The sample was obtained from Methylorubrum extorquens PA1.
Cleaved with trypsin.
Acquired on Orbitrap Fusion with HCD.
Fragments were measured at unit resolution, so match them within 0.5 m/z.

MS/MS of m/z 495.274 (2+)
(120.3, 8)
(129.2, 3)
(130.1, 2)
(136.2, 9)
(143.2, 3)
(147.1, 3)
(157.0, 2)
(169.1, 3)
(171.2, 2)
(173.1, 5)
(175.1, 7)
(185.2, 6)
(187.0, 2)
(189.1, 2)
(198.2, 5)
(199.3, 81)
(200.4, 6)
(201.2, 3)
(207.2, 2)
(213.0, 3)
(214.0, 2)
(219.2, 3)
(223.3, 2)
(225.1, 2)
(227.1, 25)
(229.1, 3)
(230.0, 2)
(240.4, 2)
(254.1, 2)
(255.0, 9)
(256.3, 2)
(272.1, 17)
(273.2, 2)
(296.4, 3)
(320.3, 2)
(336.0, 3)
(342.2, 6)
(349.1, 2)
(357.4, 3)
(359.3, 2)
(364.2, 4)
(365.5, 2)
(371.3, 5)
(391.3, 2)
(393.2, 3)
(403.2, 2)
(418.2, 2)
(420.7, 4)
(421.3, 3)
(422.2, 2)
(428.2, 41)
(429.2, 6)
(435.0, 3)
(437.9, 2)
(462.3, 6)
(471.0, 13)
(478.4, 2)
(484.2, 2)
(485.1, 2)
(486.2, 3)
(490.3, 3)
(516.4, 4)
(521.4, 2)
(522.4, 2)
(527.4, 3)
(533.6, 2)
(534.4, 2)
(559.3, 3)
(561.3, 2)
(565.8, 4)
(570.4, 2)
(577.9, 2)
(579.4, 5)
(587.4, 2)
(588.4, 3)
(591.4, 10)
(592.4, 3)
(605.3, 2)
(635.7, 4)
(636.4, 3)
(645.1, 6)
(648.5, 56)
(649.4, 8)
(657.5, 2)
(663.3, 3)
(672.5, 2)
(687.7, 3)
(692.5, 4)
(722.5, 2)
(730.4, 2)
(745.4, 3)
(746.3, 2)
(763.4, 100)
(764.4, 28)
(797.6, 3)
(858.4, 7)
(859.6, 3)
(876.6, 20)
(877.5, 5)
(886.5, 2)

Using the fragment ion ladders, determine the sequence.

The precursor, m/z 495.274 with charge state 2+, has neutral mass 988.533 Da.

y series, read from the C-terminus, beginning at water plus a proton (19.018):
y1 175.1: +156.1 = R
y2 272.1: +97.0 = P
y 428.2: +156.1 = a gap consistent with R, or G + V
y 591.4: +163.2 = Y
y 648.5: +57.1 = G
y 763.4: +114.9 = D
y 876.6: +113.2 = L/I
Gap from the last y ion to MH+: 112.9 = L/I

The b-ion series, read from the N-terminus, with a start of 1.007 (one proton):
b2 227.1: +226.1 = a gap consistent with E + P, or L/I + L/I
b3 342.2: +115.1 = D

What the steps support is LLDGY{156.1}PR; they leave the rest open. I and L are not distinguished.

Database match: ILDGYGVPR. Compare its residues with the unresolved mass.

- GV: calculated 156.090, observed 156.1
Calculated mass 988.534 Da; observed 988.533 Da.

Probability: 99%
Fragment annotation: 175.1 (y1 +R), 272.1 (y2 +P), 428.2 (y4 +GV), 591.4 (y5 +Y), 648.5 (y6 +G), 763.4 (y7 +D), 876.6 (y8 +L), 227.1 (b2 +IL), 342.2 (b3 +D), 255.0 (y2-NH3), 745.4 (y7-H2O), 199.3 (a2), 136.2 (Imm-Y), 429.2 (y4 isotope), 592.4 (y5 isotope), 649.4 (y6 isotope), 764.4 (y7 isotope), 877.5 (y8 isotope)